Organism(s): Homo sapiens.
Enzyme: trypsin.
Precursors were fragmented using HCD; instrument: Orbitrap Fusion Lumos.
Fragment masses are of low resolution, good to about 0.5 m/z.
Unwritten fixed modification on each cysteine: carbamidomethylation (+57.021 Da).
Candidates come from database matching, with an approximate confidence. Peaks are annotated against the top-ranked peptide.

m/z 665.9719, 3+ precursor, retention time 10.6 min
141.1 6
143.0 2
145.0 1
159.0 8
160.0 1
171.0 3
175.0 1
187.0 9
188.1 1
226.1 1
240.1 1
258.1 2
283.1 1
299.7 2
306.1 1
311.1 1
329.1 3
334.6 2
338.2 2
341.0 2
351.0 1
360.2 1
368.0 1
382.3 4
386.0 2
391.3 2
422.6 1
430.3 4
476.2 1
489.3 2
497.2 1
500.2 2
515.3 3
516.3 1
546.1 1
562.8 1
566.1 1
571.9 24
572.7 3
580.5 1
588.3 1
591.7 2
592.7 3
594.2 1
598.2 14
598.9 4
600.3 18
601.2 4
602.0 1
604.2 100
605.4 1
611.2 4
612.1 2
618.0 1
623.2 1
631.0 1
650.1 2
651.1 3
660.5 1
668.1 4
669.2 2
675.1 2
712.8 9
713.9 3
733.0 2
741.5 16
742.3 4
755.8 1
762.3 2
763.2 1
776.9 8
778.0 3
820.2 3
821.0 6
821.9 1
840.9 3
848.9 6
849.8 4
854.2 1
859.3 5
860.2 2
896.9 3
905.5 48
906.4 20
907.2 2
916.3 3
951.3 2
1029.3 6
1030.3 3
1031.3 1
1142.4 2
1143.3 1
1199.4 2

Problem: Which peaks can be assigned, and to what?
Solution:
  489.3 y4
  675.1 y6
  859.3 y8
  916.3 y9
  1029.3 y10
  1142.4 y11
  571.9 y11(2+)
  1199.4 y12
  600.3 y12(2+)
  712.8 y14(2+)
  741.5 y15(2+)
  776.9 y16(2+)
  820.2 y17(2+)
  848.9 y18(2+)
  905.5 y19(2+)
  604.2 y19(3+)
  187.0 b2
  651.1 b8-H2O
  159.0 a2
  598.2 y19-NH3(3+) or y19-H2O(3+)
  860.2 y8 M+1
  1030.3 y10 M+1
  1143.3 y11 M+1

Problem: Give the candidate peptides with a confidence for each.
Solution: GEP(+15.99)GSAGPQGP(+15.99)P(+15.99)GPSGEEGKR
How sure: high, 90%

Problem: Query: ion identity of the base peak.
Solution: m/z 604.2 represents y19(3+), namely the last 19 residues (PGSAGPQGPPGPSGEEGKR), charge 3+.

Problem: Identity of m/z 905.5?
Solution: The ion at m/z 905.5 is y19(2+), corresponding to the last 19 residues (PGSAGPQGPPGPSGEEGKR), charge 2+.